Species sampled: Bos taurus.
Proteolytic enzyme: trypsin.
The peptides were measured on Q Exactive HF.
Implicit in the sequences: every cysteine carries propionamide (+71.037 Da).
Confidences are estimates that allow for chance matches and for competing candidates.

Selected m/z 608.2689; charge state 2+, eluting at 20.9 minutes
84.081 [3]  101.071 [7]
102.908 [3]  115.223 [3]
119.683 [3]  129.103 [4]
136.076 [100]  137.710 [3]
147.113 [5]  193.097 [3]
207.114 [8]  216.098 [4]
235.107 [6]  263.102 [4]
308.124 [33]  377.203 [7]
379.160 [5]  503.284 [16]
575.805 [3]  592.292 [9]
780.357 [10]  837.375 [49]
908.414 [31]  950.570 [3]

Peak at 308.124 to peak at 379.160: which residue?
That is a gap of 71.036, so it matches alanine (A) (residue mass 71.037).

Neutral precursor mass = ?
1214.523 Da; that is (m/z − 1.00728) times 2.

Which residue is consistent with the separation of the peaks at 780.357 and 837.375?
With a residue mass of 57.021, glycine (G) matches the gap of 57.018.

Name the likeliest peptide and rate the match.
1. SGYAGGMSQTEK 99%

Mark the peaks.
147.113 y1 | 377.203 y3 | 592.292 y5 | 780.357 y7 | 837.375 y8 | 908.414 y9 | 308.124 b3 | 379.160 b4 | 129.103 y1-18 | 207.114 internal-YA-28 | 216.098 internal-SQ | 235.107 internal-YA | 84.081 imm(K-17) | 101.071 imm(Q) | 136.076 imm(Y)

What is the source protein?
long-chain-fatty-acid--CoA ligase (SLC27A2, F1MQP2), residues 383 to 394.